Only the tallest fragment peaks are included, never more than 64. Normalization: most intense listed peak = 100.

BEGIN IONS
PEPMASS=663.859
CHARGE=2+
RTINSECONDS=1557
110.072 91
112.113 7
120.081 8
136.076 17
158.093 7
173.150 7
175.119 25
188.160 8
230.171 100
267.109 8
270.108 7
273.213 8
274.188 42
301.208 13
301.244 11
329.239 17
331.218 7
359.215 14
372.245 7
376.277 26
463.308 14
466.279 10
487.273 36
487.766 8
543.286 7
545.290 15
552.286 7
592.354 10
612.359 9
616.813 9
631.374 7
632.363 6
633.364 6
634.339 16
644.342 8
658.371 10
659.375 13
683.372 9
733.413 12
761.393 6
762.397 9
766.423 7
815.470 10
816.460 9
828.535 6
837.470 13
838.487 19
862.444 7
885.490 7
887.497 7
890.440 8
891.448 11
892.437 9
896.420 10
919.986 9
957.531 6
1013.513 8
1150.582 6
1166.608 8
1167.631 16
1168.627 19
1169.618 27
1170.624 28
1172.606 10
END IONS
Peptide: [TMT6plex]-EVADC[Carbamidomethyl]FK[TMT6plex]
Estimated probability: 0.90
PTMs: a TMT 6/10/11-plex tag on the N-terminus, carbamidomethylation on C5 and a TMT 6/10/11-plex tag on K7 | Molecular formula: C53[13C]8H97N11[15N]2O17S | Backbone bonds with an ion: 3 of 6 | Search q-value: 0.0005 | Protein match: E3 SUMO-protein ligase RanBP2 (RANBP2, P49792) | Residues: 3028-3034 | Taxon: Homo sapiens | Observed mass: 1325.703 Da
Identified fragments:
immonium F 120.08
whole tag 230.17
a1 331.22
b1 359.22
y1 376.28
b4 644.34
y3 683.37

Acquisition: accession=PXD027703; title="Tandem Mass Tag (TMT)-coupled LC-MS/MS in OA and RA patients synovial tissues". The material is from Homo sapiens. Conditions of this sample: run type: fraction series; material: synovial tissue; mixed groups: rheumatoid arthritis pools and osteoarthritis pools; extract: high pH reversed-phase peptide fraction. Cleavage enzyme: trypsin. Data were collected with HCD fragmentation on Q Exactive.